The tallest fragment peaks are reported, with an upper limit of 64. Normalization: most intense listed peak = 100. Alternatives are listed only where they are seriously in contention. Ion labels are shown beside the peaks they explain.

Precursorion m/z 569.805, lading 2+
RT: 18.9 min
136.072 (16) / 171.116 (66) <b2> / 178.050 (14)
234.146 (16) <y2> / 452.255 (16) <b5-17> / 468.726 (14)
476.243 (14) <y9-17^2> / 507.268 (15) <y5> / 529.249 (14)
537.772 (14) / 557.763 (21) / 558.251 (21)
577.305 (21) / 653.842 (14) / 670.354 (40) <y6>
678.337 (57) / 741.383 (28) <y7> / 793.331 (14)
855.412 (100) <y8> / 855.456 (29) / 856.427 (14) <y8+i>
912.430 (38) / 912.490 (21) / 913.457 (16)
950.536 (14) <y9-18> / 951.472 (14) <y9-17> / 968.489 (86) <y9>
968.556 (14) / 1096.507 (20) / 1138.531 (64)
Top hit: AVINAYSSVSK
Match probability: 99%
Other candidates: none close
Mods: none
Calculated mass: 1137.6030 Da
Intensity explained: 50%
Bond coverage: 6 of 10
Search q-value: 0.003
Neutral mass: 1137.595 Da

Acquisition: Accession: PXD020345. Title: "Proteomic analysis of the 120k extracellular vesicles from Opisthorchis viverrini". The origin of the sample is Opisthorchis viverrini. Protein cleavage by trypsin. The mass spectrometer used for acquisition was TripleTOF 6600.